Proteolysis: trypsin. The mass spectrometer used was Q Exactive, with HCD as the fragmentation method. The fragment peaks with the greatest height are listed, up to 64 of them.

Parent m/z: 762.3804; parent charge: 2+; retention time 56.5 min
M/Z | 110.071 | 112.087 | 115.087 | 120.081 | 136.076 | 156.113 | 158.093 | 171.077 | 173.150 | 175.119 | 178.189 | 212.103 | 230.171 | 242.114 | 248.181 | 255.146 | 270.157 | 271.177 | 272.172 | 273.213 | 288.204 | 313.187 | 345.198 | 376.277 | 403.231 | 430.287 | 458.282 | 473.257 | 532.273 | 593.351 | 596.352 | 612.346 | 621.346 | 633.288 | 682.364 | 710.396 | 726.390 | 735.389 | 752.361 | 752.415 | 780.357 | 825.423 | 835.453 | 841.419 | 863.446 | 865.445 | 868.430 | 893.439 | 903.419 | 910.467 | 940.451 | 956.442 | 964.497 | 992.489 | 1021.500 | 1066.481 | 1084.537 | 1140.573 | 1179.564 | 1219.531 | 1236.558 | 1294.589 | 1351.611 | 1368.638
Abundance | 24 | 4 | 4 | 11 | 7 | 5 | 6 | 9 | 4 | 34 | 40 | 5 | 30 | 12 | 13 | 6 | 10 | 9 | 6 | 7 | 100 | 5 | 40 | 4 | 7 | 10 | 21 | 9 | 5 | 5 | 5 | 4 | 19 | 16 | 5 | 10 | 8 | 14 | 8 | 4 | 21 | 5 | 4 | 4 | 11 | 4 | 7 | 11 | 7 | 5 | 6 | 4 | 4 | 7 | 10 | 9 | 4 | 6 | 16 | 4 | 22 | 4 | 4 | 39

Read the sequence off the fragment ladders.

Converting the precursor at m/z 762.3804 (2+) to neutral mass gives 1522.746 Da.

y-ion series, C-terminus onward, starting at 19.018 (water plus a proton):
y1 175.119: +156.101 = R
y2 288.204: +113.085 = L/I
y3 403.231: +115.027 = D
y4 532.273: +129.042 = E
y 903.419: +371.146 = a gap, left open
y 1066.481: +163.062 = Y
y 1179.564: +113.083 = L/I
Step from the final y ion to the whole peptide (MH+): 344.19 = D with the terminal +229.16

b-ion ladder, read starting at the N-terminus, from a single proton (1.007):
b1 345.198: +344.191 = D with the terminal +229.16
b2 458.282: +113.084 = L/I
b3 621.346: +163.064 = Y
b4 735.389: +114.043 = N
b5 863.446: +128.057 = Q
b6 992.489: +129.043 = E
b8 1236.558: +244.069 = a gap that fits D + E, or M(+15.99) + P (order open)
Between the last b ion and the whole peptide (MH+ - H2O): 269.18 = a gap that fits L/I + R (order open)

Sequence matched: (tmt)-DIYNQEEDLR (theoretical mass 1522.747 Da). The mass differences alone cannot distinguish L from I.

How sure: 99%
Peak assignments:
112.087,Imm-R-NH3
136.076,Imm-Y
158.093,y1-NH3
175.119,y1
230.171,intact tag
271.177,y2-NH3
288.204,y2
345.198,b1
403.231,y3
430.287,a2
458.282,b2
532.273,y4
593.351,a3
621.346,b3
735.389,b4
835.453,a5
863.446,b5
903.419,y7
964.497,a6
992.489,b6
1066.481,y8
1179.564,y9
1219.531,b8-NH3
1236.558,b8